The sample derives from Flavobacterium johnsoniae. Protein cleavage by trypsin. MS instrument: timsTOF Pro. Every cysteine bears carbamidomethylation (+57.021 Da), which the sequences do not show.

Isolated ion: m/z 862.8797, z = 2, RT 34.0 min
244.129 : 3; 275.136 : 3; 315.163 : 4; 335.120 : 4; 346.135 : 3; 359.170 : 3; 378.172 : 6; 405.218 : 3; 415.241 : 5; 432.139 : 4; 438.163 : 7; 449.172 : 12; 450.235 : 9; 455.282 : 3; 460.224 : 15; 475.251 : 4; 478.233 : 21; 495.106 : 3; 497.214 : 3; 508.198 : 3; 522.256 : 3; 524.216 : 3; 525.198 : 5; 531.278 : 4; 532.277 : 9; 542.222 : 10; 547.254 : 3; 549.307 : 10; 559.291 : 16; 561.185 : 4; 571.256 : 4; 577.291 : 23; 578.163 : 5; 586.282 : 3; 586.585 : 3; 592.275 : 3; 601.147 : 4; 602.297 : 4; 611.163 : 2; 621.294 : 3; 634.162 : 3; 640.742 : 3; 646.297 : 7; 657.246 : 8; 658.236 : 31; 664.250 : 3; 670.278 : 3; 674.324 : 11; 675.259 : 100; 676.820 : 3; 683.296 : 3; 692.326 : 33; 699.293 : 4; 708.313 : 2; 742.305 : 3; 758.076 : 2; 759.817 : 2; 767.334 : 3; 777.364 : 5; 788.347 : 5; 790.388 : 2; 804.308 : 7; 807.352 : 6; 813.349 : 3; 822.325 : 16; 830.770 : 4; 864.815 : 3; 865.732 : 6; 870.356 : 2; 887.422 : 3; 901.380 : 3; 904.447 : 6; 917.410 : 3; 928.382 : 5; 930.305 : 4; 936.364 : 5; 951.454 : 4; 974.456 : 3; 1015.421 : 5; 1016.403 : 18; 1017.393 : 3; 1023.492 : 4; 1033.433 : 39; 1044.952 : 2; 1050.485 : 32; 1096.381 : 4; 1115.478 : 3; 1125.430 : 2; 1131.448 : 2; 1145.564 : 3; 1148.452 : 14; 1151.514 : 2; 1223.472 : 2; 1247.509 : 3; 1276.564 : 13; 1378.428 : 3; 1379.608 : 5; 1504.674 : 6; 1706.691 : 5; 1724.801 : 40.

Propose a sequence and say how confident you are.
TAAAYVDPNFPENNSD (0.99)

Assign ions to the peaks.
b3: 244.129
b4: 315.163
y3: 335.120
PNF internal: 359.170
y4-NH3: 432.139
a5: 450.235
b5-H2O: 460.224
b5: 478.233
PENNS internal: 542.222
b6-H2O: 559.291
y5-NH3: 561.185
b6: 577.291
y6-H2O: 657.246
y6-NH3: 658.236
b7-H2O: 674.324
y6: 675.259
b7: 692.326
y7-H2O: 804.308
y7: 822.325
y8: 936.364
y9-H2O: 1015.421
y9-NH3: 1016.403
y9: 1033.433
b10: 1050.485
y10: 1148.452
y11: 1247.509
b12: 1276.564
b14: 1504.674